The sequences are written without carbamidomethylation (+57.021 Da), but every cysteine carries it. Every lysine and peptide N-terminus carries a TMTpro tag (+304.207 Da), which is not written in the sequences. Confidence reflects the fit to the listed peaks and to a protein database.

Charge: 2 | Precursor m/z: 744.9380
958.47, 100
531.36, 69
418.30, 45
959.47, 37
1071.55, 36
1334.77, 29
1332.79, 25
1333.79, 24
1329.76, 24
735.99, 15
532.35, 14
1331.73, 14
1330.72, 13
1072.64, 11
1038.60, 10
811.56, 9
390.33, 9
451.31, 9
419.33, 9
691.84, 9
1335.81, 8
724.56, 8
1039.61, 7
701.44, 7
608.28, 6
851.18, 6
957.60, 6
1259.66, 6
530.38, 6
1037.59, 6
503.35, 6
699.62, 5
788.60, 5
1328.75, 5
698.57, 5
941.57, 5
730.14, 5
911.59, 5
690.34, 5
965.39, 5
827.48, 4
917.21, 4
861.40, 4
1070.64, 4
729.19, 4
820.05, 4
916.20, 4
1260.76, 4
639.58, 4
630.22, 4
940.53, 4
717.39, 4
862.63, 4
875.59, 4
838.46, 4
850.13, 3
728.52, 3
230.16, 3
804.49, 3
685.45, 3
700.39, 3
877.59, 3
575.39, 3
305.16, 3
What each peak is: 451.31: y1 | 701.44: y3 | 861.40: y4 | 958.47: y5 | 1071.55: y6 | 418.30: b1 | 531.36: b2 | 788.60: b4 | 875.59: b5 | 1038.60: b6 | 940.53: y5-H2O | 390.33: a1 | 503.35: a2 | 735.99: prec-H2O++ | 419.33: b1 isotope | 532.35: b2 isotope | 959.47: y5 isotope | 1039.61: b6 isotope | 1072.64: y6 isotope
Plausible peptides:
#1 LLPCSYK: 99%
PTMs: only the fixed ones
Calculated monoisotopic mass: 1487.8667 Da
Precursor mass error: -3.5 ppm
Share of listed intensity explained: 56%
Bonds covered: 6 of 6
From protein: Pre-mRNA-splicing factor SYF1 (XAB2, Q9HCS7)
Protein positions: 63-69
Taxon: Homo sapiens

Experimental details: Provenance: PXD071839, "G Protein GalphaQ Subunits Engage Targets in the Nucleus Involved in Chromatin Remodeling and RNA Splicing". The material is from Homo sapiens. The sample: strain: HEK293A; material: cells; extract: streptavidin pulldown of biotinylated proteins; multiplexed conditions: Galphaq(Q209L)-TurboID, Galphaq(wild type)-TurboID, TurboID-CaaX control. Peptides were generated by digestion with trypsin. These are CID spectra acquired on Orbitrap Fusion. MS2 resolution: low (0.5 m/z tolerance).